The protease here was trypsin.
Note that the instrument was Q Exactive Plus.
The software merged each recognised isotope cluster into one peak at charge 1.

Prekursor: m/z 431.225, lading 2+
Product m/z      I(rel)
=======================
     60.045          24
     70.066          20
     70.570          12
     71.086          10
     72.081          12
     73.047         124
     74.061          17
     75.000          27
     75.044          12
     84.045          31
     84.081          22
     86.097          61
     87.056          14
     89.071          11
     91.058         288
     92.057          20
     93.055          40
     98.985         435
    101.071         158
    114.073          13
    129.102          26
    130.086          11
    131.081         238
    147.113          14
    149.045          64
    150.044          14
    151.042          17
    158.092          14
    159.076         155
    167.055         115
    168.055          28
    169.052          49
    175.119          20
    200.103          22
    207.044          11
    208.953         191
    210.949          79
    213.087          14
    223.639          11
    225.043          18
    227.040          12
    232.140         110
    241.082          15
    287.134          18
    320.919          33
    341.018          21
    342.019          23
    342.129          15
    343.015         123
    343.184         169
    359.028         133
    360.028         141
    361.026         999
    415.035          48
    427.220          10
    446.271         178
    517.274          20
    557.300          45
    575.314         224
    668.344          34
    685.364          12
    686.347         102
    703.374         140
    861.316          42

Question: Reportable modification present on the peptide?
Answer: None.

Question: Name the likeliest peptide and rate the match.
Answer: SAQETLGR
Reliability: very strong, 98%

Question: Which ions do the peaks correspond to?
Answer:
a2	131.081
y5	575.314
y4	446.271
y6-18^2	343.184
imm. Q	101.071
b2	159.076
y6	703.374
y2	232.140
y6-17	686.347
imm. L/I	86.097
y5-18	557.300
imm. E-18	84.045
a1	60.045
y1	175.119
b3	287.134
imm. T	74.061
y1-17	158.092
y6-18	685.364
y4^2	223.639